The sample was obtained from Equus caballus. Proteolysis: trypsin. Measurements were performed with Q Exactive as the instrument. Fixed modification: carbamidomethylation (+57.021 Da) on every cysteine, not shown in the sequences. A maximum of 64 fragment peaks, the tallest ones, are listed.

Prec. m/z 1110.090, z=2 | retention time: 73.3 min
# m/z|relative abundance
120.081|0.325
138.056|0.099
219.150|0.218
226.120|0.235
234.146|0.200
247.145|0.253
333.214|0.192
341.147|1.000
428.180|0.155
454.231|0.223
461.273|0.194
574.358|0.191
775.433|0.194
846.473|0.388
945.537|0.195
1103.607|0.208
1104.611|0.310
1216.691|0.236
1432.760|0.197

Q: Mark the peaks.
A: y2+ (234.146) | y3+ (333.214) | y4+ (461.273) | y5+ (574.358) | y7+ (775.433) | y8+ (846.473) | y9+ (945.537) | y11+ (1103.607) | y12+ (1216.691) | y14+ (1432.760) | b2+ (247.145) | a2+ (219.150) | int(PGA) (226.120) | int(PGAD) (341.147) | int(PGADL) (454.231) | imm F (120.081)

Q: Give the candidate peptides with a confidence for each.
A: VFSPGADLSELSAVASNLQVSK
Reliability: almost certain, 99%

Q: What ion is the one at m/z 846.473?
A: The m/z 846.473 peak is y8+, meaning the last 8 residues (ASNLQVSK), charge 1+.

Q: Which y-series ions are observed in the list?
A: y2, y3, y4, y5, y7, y8, y9, y11, y12 and y14.

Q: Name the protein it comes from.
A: Serpin family A member 10 (SERPINA10, A0A5F5Q4D2), residues 392 to 413.